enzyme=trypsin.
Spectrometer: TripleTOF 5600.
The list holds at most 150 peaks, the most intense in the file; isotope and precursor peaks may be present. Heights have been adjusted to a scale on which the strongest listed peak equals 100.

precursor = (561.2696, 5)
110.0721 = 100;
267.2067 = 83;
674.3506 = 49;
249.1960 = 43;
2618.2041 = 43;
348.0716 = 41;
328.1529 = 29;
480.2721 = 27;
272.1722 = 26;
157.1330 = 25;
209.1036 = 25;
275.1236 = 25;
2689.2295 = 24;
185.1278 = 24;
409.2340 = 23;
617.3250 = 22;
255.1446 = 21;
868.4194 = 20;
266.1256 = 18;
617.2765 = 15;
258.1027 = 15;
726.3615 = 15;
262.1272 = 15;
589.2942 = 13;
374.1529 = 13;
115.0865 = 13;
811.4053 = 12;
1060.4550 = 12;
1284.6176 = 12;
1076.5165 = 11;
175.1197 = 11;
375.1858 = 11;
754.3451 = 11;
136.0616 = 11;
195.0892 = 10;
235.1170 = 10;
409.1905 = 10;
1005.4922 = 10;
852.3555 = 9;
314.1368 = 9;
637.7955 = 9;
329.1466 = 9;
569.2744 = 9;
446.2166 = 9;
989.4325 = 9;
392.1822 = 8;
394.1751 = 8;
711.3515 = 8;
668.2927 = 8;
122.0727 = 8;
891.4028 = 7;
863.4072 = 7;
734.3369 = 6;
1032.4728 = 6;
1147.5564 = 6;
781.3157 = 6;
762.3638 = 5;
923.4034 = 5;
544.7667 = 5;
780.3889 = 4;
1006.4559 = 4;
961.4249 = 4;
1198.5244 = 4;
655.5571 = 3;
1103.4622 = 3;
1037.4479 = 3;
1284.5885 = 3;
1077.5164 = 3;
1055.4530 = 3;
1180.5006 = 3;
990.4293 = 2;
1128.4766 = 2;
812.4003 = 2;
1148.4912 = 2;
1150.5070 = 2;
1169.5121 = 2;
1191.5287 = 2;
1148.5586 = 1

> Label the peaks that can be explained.
y_1 (175.1197), y_2 (272.1722), y_3 (409.2340), y_4 (480.2721), y_5 (617.3250), y_6 (674.3506), y_7 (811.4053), y_8 (868.4194), y_9 (1005.4922), y_10 (1076.5165), y_11 (1147.5564), y_12 (1284.6176), y_13++ (711.3515), y_24 (2618.2041), y_25 (2689.2295), b_2 (185.1278), y_2-NH3 (255.1446), a_2 (157.1330), int HG (195.0892), int HA (209.1036), int AHG (266.1256), int HH (275.1236), int AAAD (329.1466), imm(H) (110.0721), y_10 iso1 (1077.5164), y_11 iso1 (1148.5586)

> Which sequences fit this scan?
LAAADADHRDHAHHHAAHGHGHAHPR
Confidence in the match: very strong

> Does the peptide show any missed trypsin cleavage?
1 in total, after R9.

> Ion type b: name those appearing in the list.
b2.